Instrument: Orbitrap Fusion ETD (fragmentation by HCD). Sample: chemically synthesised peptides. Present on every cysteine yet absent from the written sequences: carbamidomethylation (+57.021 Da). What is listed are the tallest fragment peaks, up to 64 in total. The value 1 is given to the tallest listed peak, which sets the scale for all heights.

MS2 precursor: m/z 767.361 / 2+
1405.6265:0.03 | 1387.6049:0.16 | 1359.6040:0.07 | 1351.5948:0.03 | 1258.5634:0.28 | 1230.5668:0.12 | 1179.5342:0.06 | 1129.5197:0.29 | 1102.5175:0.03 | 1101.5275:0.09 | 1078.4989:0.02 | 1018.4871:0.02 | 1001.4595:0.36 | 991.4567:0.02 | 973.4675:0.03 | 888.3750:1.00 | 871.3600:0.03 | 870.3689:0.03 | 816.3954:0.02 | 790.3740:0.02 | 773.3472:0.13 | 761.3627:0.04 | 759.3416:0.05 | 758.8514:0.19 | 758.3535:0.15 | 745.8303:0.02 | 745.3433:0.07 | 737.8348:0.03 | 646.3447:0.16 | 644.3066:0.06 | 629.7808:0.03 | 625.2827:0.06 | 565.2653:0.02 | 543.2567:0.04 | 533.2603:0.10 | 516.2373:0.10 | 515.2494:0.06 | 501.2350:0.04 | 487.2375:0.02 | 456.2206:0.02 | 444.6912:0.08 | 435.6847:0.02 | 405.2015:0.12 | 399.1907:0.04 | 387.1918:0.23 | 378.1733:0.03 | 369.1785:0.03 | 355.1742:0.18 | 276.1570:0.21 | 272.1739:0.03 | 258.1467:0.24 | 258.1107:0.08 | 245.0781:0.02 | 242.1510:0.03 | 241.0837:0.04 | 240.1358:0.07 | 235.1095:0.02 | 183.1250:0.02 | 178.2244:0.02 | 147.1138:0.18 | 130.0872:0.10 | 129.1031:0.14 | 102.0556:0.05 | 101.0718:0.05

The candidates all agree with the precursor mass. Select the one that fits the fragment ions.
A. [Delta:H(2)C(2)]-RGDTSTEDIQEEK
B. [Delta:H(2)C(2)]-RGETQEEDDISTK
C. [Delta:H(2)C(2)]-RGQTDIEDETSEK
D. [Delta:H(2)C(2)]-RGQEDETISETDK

Answer: A ([Delta:H(2)C(2)]-RGDTSTEDIQEEK).

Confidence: probable
Peak identities: 101.0718 [immonium Q] | 102.0556 [immonium E] | 129.1031 [y1-H2O] | 130.0872 [y1-NH3] | 147.1138 [y1] | 183.1250 [b1] | 242.1510 [internal IQ] | 245.0781 [internal ED] | 258.1107 [internal QE] | 258.1467 [y2-H2O] | 276.1570 [y2] | 355.1742 [b3] | 378.1733 [b7-H2O++] | 387.1918 [y3-H2O] | 405.2015 [y3] | 435.6847 [b8-H2O++] | 444.6912 [b8++] | 456.2206 [b4] | 501.2350 [b9++] | 515.2494 [y4-H2O] | 516.2373 [y4-NH3] | 533.2603 [y4] | 543.2567 [b5] | 565.2653 [b10++] | 629.7808 [b11++] | 644.3066 [b6] | 646.3447 [y5] | 745.3433 [a7] | 758.3535 [precursor-H2O++] | 758.8514 [precursor-NH3++] | 759.3416 [precursor-NH3++ isotope] | 773.3472 [b7] | 870.3689 [b8-H2O] | 888.3750 [b8] | 973.4675 [a9] | 991.4567 [y8] | 1001.4595 [b9] | 1078.4989 [y9] | 1101.5275 [a10] | 1102.5175 [a10 isotope] | 1129.5197 [b10] | 1179.5342 [y10] | 1230.5668 [a11] | 1258.5634 [b11] | 1351.5948 [y12] | 1359.6040 [a12] | 1387.6049 [b12]